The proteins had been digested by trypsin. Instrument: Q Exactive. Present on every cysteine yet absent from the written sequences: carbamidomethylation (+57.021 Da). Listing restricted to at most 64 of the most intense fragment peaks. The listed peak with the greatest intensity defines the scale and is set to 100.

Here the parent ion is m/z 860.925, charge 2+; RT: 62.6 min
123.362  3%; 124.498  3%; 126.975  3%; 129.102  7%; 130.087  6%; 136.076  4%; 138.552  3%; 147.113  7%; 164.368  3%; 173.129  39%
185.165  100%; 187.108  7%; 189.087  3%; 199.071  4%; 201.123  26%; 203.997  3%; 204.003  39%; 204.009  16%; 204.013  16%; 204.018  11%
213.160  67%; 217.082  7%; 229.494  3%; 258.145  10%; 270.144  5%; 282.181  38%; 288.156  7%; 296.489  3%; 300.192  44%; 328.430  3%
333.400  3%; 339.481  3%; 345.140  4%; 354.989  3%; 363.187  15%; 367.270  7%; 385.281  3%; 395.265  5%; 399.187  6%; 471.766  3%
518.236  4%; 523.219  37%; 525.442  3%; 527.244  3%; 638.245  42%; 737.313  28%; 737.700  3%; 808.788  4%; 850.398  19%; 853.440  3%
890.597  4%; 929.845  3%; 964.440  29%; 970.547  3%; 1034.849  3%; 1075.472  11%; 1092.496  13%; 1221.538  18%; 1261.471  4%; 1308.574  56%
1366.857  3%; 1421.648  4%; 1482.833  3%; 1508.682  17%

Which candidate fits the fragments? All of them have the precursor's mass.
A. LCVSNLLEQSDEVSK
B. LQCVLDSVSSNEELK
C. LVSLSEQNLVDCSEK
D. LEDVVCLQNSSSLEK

The answer is C, LVSLSEQNLVDCSEK. Matching the b and y ions to the spectrum gives 1 for A, 1 for B, 14 for C and 1 for D.

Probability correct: 0.99
Marked peaks: 129.102 is y1-H2O, 130.087 is y1-NH3, 147.113 is y1, 173.129 is internal SL-CO, 185.165 is a2, 187.108 is internal VS, 189.087 is internal SE-CO, 199.071 is internal SE-H2O, 201.123 is internal SL, 213.160 is b2, 217.082 is internal SE, 258.145 is y2-H2O, 270.144 is internal SLS-H2O, 282.181 is b3-H2O, 288.156 is internal SLS, 300.192 is b3, 345.140 is internal SEQ, 363.187 is y3, 395.265 is b4-H2O, 523.219 is y4, 638.245 is y5, 737.313 is y6, 850.398 is y7, 853.440 is b8-H2O, 964.440 is y8, 1075.472 is y9-NH3, 1092.496 is y9, 1221.538 is y10, 1308.574 is y11, 1421.648 is y12, 1508.682 is y13